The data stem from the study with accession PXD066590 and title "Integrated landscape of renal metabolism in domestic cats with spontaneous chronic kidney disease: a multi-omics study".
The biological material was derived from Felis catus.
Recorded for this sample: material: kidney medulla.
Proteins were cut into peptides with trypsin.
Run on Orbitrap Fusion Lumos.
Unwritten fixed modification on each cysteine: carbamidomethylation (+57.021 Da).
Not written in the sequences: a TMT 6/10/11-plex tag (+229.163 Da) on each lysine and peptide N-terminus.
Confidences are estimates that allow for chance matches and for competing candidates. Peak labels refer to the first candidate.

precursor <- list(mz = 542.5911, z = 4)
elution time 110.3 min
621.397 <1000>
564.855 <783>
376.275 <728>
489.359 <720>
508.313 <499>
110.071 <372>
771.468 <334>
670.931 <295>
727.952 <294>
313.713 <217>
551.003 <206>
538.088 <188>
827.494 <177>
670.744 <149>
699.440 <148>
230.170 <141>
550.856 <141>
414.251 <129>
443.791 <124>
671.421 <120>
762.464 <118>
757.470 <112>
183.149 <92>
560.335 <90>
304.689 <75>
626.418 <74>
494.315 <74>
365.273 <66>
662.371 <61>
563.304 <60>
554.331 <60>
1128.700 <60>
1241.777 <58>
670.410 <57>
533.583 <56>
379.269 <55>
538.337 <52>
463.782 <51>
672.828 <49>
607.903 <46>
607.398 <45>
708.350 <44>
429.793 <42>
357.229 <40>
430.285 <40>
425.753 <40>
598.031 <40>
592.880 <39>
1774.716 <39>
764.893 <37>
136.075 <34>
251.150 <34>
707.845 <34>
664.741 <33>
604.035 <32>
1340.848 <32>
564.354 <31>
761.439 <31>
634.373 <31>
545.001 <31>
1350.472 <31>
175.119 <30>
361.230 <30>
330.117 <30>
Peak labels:
| m/z | ion |
|---|---|
| 621.40 | b7++ |
| 564.86 | b6++ |
| 376.28 | y1+ |
| 489.36 | y2+ |
| 508.31 | b5++ |
| 110.07 | immonium H |
| 771.47 | b11++ |
| 670.93 | b8++ |
| 727.95 | b10++ |
| 313.71 | y3++ |
| 538.09 | precursor-H2O++++ |
| 827.49 | y6+ |
| 699.44 | b9++ |
| 230.17 | cleaved tag |
| 414.25 | y6++ |
| 443.79 | b4++ |
| 560.34 | b12+++ |
| 626.42 | y3+ |
| 1128.70 | b6+ |
| 1241.78 | b7+ |
| 379.27 | b3++ |
| 538.34 | precursor-NH3++++ |
| 463.78 | y7++ |
| 357.23 | y4++ |
| 598.03 | b13+++ |
| 251.15 | int(HL) |
| 1340.85 | b8+ |
Call: KGLEELLVGGSHLK
Confidence in the match: confident
Modifications: only the fixed ones
Monoisotopic mass: 2166.3345 Da
Precursor error: +0.4 ppm
Explained intensity: 75%
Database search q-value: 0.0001
Measured neutral mass: 2166.335 Da
Stretches of unproven order: K1-L3